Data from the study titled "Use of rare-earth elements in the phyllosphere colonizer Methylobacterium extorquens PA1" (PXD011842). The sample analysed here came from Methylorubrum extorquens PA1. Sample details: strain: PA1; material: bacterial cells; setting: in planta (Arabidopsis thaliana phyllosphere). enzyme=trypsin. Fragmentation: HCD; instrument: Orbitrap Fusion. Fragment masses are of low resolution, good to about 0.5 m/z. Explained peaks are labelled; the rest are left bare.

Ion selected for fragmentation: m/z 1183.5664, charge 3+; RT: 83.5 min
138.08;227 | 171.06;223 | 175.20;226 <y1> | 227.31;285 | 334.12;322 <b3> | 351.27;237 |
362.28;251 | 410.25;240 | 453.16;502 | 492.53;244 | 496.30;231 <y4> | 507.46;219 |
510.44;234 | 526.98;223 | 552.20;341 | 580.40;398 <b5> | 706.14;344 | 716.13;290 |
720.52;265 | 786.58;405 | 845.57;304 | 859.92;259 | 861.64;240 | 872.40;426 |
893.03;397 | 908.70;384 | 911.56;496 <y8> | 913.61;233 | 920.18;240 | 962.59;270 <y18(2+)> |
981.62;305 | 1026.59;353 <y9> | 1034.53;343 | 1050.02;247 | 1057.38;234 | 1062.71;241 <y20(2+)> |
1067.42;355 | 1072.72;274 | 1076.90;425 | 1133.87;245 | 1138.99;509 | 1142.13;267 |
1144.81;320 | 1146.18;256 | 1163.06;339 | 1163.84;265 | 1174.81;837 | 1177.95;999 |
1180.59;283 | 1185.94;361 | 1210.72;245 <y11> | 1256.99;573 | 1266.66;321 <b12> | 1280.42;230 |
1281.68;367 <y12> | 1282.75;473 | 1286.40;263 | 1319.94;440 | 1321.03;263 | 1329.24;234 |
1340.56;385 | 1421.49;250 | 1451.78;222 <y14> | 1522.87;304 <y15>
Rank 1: AM[Oxidation]DFVQGQQTSGASSISQWAAVAALDGTQEHLAR as its M+1 isotope - 0.80; or something unlisted - 0.20
Measured neutral mass: 3547.677 Da (M+1 peak)